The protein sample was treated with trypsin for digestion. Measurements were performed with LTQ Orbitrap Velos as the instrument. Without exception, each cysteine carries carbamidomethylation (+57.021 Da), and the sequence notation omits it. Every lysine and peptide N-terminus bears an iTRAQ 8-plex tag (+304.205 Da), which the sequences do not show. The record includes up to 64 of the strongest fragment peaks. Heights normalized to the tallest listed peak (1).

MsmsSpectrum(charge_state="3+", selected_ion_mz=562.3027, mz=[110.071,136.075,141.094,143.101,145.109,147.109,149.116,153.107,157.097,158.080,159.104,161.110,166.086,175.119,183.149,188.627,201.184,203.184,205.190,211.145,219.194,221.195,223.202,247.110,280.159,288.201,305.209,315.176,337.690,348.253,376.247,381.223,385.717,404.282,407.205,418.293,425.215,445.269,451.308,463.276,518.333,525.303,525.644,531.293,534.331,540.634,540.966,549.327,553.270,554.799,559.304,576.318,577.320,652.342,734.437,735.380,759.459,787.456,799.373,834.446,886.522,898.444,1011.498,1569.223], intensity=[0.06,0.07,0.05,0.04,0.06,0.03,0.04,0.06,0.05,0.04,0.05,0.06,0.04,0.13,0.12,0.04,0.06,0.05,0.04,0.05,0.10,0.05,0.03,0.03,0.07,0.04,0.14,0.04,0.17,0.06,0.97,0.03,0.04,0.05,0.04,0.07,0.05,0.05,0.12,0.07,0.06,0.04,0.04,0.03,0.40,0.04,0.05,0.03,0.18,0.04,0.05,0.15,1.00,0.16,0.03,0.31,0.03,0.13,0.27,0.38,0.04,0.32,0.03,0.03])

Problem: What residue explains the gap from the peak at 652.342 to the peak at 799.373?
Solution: Observed difference: 147.031. Matching residue: methionine (M) with oxidation. Residue mass: 147.035.

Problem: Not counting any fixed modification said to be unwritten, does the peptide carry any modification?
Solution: Yes. Present: oxidation on M7.

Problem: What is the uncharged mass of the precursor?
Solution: The value is 1683.886 Da, the product of (m/z − 1.00728) and 3.

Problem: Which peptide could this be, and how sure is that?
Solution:
* ASNPLVM[+15.9949]VQSYR	0.99

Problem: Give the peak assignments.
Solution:
175.119,y1 +R
425.215,y3 +SY
553.270,y4 +Q
652.342,y5 +V
799.373,y6 +M[+15.9949]
898.444,y7 +V
554.799,y9^2+ +PL
376.247,b1 +A
463.276,b2 +S
577.320,b3 +N
787.456,b5 +PL
886.522,b6 +V
407.205,y3-H2O
735.380,y6-CH4SO
834.446,y7-CH4SO
445.269,b2-H2O
559.304,b3-H2O
348.253,a1
549.327,a3
759.459,a5
540.966,prec-CH4SO^3+
183.149,PL-CO internal
211.145,PL internal
247.110,VM[+15.9949] internal
136.075,imm. Y
305.209,intact tag

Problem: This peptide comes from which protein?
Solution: 4-hydroxy-3-methylbut-2-en-1-yl diphosphate synthase (ferredoxin), chloroplastic (HDS, B6DX96), residues 279 to 290; number of other genes with the same peptide: 1.

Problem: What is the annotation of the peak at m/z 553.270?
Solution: The peak at m/z 553.270 is assigned to y4, which represents the last 4 residues (QSYR), charge 1+.

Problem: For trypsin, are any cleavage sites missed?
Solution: No.

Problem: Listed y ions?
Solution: y1, y3, y4, y5, y6, y7 and y9.